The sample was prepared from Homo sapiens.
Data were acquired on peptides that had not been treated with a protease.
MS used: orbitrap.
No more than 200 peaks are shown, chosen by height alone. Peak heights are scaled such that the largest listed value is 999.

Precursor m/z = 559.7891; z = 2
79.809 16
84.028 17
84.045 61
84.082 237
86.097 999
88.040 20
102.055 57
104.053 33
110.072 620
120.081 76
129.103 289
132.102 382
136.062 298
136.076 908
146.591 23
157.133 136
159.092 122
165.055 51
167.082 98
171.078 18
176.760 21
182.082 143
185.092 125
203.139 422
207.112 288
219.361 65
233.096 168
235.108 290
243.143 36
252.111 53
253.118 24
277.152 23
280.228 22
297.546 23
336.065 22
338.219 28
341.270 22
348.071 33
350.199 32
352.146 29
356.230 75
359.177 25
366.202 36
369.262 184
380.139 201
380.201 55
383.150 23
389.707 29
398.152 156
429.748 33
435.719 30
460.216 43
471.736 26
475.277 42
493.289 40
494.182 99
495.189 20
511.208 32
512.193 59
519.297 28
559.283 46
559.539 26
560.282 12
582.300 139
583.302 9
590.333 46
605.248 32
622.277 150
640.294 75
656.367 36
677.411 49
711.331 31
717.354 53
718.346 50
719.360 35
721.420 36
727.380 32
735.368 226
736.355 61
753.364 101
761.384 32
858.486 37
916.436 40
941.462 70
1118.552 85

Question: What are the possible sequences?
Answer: {"EMHNKIYAI": "99%"}

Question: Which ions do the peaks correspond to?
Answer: imm(L/I) = 86.097, imm(Y) = 136.076, imm(H) = 110.072, y2 = 203.139, y1 = 132.102, int. YA = 235.108, int. YA-CO = 207.112, imm(K-NH3) = 84.082, b6-H2O = 735.368, b3-H2O = 380.139, a2 = 233.096, b3 = 398.152, b5-H2O = 622.277, b4-H2O = 494.182, b5 = 640.294, int. NKI = 356.230, imm(E-H2O) = 84.045, b4 = 512.193, a1 = 102.055, int. HN = 252.111, b7 = 916.436, int. HNKI = 493.289, y7 = 858.486, int. NK = 243.143, y3 = 366.202, y6 = 721.420, imm(M) = 104.053, y7++ = 429.748, int. NKIY = 519.297, int. MHN = 383.150, int. IY = 277.152, b4-H2O isotope = 495.189

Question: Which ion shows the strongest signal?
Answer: For m/z 86.097, the assignment is imm(L/I): the immonium ion of leucine or isoleucine.

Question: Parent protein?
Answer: Hexokinase-1 (HK1, P19367), residues 554 to 562; it is shared, with other genes numbering 1.

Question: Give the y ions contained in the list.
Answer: y1, y2, y3, y6 and y7.

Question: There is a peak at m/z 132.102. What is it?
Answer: Peak m/z 132.102 -> y1: the last residue (I), charge 1+.